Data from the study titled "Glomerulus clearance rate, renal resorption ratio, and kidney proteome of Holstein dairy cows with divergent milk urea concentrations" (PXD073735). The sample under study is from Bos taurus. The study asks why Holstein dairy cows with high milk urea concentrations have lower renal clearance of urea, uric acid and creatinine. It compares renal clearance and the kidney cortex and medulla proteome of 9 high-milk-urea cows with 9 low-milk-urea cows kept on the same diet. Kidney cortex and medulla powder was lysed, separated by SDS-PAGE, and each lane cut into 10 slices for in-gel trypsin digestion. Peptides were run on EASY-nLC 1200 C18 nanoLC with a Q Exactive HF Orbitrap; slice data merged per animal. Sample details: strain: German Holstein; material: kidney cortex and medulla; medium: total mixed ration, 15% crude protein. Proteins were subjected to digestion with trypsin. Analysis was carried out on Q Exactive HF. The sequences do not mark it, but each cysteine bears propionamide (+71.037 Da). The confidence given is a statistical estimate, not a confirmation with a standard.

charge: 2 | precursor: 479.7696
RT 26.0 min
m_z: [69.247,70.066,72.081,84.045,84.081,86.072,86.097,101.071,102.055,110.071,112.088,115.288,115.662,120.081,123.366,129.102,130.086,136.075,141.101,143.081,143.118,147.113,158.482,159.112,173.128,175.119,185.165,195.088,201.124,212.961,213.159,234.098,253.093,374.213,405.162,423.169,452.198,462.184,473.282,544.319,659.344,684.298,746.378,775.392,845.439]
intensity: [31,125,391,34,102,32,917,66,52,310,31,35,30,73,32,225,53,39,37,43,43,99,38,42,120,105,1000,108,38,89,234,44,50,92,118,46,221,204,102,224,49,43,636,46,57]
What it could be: {"LVSDAVAQR": "confident, 99%"}
Modified residues: none
Chemical formula: C40H71N13O14
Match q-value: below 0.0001
Organism: Bos taurus
Measured neutral mass: 957.525 Da
Residues whose order the peaks leave open: A7-Q8
Peak annotations:
72.081 → imm V
84.045 → imm Q-NH3
86.097 → imm L/I
101.071 → imm Q
112.088 → imm R-NH3
175.119 → y_1
185.165 → a_2
213.159 → b_2
374.213 → y_3
473.282 → y_4
544.319 → y_5
659.344 → y_6
746.378 → y_7
845.439 → y_8